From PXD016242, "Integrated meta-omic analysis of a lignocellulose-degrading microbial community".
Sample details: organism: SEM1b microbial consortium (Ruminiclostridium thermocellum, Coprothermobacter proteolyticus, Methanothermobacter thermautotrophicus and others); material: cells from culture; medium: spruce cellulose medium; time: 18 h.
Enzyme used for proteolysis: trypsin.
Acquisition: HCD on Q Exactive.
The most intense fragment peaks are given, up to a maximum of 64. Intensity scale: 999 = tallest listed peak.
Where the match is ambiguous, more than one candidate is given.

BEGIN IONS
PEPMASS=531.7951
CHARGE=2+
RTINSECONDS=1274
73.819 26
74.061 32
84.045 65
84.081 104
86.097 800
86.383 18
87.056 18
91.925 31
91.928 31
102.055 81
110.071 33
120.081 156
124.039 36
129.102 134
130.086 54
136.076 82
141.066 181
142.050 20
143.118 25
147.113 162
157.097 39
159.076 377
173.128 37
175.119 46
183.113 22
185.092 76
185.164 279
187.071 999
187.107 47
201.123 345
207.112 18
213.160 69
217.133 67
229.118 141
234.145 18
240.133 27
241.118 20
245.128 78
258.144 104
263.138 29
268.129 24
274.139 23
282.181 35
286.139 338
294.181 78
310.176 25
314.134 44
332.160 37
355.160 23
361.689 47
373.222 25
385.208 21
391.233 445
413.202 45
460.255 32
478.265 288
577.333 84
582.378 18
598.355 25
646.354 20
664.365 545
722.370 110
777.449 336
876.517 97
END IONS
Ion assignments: 84.045: immonium E-H2O, 84.081: immonium K-NH3, 86.097: immonium L/I, 102.055: immonium E, 120.081: immonium F, 129.102: y1-H2O+, 130.086: y1-NH3+, 147.113: y1+, 157.097: internal SP-CO, 159.076: a2+, 173.128: internal IS-CO, 183.113: internal IS-H2O, 185.092: internal SP, 185.164: internal VI-CO, 187.071: b2+, 187.107: internal SV, 201.123: internal IS, 213.160: internal VI, 217.133: internal PF-CO, 229.118: internal EV, 245.128: internal PF, 258.144: a3+, 268.129: b3-H2O+, 274.139: internal SVS, 286.139: b3+, 294.181: y2+, 332.160: internal SPF, 373.222: y3-H2O+, 391.233: y3+, 460.255: y4-H2O+, 478.265: y4+, 577.333: y5+, 646.354: y6-H2O+, 664.365: y6+, 777.449: y7+, 876.517: y8+
Top candidate: GEVISVSPFK
Reliability: 99%
Next best: -
Modified residues: none
Elemental formula: C49H79N11O15
Taxon: Tepidanaerobacter acetatoxydans